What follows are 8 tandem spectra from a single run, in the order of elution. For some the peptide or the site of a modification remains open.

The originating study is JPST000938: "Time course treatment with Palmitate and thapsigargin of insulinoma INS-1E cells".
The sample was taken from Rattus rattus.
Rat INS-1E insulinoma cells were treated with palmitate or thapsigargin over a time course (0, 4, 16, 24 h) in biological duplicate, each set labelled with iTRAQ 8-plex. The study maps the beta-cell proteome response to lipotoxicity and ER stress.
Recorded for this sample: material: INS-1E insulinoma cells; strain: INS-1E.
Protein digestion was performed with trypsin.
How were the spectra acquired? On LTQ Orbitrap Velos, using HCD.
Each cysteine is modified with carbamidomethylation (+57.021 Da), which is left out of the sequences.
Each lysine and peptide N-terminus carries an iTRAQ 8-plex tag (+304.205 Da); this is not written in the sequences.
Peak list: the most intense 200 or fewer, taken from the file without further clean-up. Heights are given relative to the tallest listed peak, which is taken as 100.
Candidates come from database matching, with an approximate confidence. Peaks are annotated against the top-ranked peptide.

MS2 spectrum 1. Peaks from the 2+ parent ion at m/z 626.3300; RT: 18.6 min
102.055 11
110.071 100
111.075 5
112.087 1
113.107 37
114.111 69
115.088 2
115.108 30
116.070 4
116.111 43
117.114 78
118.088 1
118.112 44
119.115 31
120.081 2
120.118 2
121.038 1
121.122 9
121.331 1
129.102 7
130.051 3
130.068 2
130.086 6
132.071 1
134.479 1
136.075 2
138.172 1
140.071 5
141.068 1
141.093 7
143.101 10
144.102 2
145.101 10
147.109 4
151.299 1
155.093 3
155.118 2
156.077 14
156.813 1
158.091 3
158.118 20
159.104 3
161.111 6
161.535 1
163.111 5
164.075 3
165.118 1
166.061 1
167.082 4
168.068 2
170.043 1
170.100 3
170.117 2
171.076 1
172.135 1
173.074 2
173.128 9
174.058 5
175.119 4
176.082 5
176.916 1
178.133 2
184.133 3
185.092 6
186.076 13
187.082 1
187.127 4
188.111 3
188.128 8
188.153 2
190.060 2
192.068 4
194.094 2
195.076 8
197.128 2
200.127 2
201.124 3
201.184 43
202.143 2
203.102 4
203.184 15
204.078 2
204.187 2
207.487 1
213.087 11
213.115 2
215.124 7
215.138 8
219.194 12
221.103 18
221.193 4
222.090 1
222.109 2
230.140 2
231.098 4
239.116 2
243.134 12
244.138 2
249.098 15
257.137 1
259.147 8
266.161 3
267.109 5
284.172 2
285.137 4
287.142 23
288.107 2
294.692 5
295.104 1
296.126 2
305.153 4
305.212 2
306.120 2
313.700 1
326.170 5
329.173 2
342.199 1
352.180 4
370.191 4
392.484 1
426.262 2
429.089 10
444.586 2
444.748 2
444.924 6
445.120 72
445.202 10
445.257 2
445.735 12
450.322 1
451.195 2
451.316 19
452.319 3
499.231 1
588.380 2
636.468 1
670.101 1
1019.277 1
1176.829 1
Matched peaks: -
Potential peptides: no reliable match

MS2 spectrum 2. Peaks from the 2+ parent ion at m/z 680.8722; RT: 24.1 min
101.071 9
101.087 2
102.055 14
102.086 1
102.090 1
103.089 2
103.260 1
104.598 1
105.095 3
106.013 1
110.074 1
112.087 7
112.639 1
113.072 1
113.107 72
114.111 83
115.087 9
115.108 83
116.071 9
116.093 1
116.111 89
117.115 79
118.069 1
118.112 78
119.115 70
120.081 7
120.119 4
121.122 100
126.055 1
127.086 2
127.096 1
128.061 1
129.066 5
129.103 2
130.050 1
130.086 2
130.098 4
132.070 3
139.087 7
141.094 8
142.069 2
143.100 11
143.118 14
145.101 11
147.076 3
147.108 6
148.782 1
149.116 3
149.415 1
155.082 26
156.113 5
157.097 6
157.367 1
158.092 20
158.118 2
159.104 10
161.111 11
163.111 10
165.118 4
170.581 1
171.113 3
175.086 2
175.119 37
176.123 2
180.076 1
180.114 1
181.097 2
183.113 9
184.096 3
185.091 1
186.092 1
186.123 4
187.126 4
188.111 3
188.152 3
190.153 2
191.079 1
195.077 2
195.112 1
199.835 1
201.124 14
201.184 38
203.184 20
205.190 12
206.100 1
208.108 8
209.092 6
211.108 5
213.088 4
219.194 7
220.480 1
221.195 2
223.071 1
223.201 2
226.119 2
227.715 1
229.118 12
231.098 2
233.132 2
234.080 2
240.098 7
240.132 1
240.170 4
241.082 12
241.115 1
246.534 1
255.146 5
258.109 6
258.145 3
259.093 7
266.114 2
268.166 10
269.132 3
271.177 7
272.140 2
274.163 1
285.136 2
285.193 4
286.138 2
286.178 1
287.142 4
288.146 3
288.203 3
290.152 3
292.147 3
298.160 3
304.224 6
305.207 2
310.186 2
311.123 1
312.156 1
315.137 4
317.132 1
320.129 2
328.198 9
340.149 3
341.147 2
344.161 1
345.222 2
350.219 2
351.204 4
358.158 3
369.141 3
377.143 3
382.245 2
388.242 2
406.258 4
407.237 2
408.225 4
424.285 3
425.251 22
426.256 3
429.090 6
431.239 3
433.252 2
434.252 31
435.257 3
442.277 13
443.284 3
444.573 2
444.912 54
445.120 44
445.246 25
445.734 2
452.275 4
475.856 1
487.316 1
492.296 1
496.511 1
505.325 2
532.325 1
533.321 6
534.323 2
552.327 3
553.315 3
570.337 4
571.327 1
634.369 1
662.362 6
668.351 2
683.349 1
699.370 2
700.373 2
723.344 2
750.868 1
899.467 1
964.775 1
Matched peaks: -
Potential peptides: none found

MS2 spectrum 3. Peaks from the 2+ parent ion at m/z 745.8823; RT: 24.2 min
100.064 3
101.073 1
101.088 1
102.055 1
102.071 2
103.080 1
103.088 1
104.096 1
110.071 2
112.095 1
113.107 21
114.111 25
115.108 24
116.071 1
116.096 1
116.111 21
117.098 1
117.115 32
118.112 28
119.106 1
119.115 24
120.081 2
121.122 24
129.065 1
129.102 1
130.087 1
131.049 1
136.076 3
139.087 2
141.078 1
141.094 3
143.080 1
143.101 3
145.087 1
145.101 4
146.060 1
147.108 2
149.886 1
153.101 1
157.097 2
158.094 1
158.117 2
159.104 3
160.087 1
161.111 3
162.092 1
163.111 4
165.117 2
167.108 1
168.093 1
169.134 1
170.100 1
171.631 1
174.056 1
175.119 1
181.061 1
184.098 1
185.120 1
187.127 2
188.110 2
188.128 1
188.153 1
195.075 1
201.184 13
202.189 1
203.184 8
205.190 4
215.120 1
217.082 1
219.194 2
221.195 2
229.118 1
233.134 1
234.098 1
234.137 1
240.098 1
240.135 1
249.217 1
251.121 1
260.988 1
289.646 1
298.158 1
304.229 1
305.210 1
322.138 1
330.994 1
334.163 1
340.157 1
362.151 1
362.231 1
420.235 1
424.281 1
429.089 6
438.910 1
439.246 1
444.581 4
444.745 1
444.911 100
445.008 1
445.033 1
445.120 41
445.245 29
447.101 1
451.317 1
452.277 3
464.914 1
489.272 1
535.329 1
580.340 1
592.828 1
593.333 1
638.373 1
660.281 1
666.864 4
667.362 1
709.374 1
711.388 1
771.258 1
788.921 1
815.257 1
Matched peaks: -
Potential peptides: unknown

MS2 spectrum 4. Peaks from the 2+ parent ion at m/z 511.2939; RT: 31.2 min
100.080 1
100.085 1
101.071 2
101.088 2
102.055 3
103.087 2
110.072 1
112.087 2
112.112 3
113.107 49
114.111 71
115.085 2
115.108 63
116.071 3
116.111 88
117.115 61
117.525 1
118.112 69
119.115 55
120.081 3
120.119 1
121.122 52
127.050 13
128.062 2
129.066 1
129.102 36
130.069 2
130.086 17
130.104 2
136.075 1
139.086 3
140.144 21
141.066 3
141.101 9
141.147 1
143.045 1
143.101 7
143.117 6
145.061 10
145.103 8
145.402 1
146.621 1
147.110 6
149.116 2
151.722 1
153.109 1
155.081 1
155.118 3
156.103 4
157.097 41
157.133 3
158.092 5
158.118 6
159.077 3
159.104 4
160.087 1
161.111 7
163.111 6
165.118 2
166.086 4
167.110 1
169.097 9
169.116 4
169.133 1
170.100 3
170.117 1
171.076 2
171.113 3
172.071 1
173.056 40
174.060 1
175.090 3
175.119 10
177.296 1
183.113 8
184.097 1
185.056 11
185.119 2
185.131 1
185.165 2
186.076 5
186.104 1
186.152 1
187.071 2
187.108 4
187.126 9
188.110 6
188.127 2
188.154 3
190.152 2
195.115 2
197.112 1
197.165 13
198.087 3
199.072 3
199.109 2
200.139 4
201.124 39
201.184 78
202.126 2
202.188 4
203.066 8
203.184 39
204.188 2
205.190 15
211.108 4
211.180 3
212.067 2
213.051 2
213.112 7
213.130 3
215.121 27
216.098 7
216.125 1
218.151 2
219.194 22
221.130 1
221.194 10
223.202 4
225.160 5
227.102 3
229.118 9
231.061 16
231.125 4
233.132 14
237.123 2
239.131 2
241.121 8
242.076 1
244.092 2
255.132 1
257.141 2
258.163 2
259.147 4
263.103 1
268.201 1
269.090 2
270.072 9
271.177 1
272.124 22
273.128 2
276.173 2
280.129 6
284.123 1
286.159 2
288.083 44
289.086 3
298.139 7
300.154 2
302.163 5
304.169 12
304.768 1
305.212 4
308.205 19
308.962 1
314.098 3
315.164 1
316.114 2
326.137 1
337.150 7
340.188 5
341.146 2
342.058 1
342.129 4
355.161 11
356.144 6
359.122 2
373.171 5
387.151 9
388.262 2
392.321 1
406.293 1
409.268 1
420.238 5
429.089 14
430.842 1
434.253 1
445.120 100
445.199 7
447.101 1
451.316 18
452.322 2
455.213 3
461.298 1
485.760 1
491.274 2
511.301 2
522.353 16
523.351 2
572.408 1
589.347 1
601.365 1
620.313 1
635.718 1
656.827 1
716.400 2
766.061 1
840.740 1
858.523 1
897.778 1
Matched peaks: -
Potential peptides: unassigned

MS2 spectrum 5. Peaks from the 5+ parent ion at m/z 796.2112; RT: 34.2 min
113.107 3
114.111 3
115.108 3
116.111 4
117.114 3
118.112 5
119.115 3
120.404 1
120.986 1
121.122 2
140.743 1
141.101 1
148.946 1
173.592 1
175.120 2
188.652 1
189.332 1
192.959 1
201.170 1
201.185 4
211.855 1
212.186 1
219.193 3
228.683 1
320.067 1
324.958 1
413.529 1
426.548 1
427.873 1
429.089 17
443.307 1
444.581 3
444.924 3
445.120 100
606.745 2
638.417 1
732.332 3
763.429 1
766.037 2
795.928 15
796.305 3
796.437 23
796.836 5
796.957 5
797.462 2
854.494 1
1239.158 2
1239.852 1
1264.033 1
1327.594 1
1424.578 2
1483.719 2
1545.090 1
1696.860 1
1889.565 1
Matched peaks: -
Potential peptides: not identified

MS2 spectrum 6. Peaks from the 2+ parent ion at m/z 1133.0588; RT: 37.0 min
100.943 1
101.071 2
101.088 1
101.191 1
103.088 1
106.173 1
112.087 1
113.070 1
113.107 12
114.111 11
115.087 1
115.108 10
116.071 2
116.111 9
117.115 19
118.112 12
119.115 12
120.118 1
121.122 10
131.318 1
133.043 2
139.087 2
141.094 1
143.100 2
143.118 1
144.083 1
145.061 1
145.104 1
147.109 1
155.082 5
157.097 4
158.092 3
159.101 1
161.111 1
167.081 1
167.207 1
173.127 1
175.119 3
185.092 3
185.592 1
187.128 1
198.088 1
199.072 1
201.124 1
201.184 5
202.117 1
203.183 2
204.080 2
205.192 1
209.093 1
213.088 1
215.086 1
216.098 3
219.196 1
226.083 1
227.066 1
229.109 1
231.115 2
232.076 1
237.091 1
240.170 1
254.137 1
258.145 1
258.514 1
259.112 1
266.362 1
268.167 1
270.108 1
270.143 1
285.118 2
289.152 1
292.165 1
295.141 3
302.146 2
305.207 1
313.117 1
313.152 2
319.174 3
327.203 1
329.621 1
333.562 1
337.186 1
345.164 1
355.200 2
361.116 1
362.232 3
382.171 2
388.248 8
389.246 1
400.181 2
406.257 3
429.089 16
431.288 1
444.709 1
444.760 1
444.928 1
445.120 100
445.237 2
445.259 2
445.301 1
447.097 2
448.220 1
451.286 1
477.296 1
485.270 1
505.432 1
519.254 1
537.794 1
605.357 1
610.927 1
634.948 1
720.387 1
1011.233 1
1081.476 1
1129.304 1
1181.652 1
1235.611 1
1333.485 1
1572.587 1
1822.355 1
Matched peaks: -
Potential peptides: no reliable match
Several fragments fit a peptide of similar m/z: TAQDPGISPSQSLCAEGSR, 2+, precursor 1133.06. Ions: y1 = 175.119 | y3 = 319.174 | y4 = 448.220 | b2 = 477.296 | y5 = 519.254 | b3 = 605.357 | b4 = 720.387

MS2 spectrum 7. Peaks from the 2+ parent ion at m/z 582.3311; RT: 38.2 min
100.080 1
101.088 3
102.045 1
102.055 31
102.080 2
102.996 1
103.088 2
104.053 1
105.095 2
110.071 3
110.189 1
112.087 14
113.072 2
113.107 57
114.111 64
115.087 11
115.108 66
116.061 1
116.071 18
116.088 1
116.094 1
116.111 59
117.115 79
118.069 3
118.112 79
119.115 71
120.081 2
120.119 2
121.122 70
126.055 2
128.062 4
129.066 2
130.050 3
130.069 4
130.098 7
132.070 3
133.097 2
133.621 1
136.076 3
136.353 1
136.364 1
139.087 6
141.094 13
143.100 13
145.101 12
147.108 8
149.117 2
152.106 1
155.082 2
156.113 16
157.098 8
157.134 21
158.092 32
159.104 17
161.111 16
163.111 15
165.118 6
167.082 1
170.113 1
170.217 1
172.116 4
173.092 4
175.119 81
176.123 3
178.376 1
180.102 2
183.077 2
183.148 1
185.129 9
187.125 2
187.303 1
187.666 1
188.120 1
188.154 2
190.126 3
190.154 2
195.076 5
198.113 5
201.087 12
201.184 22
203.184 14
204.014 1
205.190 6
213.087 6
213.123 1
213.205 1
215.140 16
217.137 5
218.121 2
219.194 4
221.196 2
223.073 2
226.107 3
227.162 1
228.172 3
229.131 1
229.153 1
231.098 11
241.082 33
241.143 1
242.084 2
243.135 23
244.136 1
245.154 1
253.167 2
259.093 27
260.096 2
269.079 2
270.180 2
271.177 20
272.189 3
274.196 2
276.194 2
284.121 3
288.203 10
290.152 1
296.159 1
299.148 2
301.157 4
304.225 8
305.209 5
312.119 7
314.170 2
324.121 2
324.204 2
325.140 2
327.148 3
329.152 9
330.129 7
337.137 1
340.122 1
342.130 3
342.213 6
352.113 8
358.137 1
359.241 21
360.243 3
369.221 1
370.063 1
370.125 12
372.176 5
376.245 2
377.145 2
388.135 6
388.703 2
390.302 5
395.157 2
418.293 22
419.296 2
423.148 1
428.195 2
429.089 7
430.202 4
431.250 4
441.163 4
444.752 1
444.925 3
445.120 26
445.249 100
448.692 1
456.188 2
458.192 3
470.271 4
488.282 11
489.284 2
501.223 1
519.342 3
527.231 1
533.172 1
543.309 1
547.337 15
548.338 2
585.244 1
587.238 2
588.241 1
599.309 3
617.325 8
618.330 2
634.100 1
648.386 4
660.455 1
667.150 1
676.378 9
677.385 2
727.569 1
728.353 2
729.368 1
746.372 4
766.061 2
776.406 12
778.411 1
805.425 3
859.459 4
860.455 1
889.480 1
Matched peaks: y1 = 175.119 | y2 = 288.203 | y3 = 359.241 | y4 = 488.282 | y5 = 617.325 | y6 = 746.372 | b1 = 418.293 | b2 = 547.337 | b3 = 676.378 | b4 = 805.425 | y1-NH3 = 158.092 | y2-NH3 = 271.177 | y3-NH3 = 342.213 | y4-H2O = 470.271 | y5-H2O = 599.309 | y6-H2O = 728.353 | a1 = 390.302 | a2 = 519.342 | a3 = 648.386 | int EAL-H2O = 296.159 | int EEA-H2O = 312.119 | int EAL = 314.170 | int EEA = 330.129 | int EEE-H2O = 370.125 | int EEE = 388.135 | imm. E = 102.055 | imm. R-NH3 = 112.087 | tag ion = 305.209 | reporter = 113.107 | reporter = 114.111 | reporter = 115.108 | reporter = 116.111 | reporter = 117.115 | reporter = 118.112 | reporter = 119.115 | reporter = 120.119 | reporter = 121.122 | y1 M+1 = 176.123 | y3 M+1 = 360.243 | b1 M+1 = 419.296 | y4 M+1 = 489.284 | b2 M+1 = 548.338 | y5 M+1 = 618.330 | b3 M+1 = 677.385 | y6-H2O M+1 = 729.368
Potential peptides: {"LEEEALR": "90%"}

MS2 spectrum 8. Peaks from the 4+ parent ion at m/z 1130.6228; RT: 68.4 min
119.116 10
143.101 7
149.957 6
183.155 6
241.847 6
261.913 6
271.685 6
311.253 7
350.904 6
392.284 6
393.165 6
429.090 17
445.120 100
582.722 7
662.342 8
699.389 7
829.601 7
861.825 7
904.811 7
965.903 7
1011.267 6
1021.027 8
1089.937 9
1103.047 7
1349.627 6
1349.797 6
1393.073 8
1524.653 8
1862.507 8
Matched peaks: -
Potential peptides: no confident match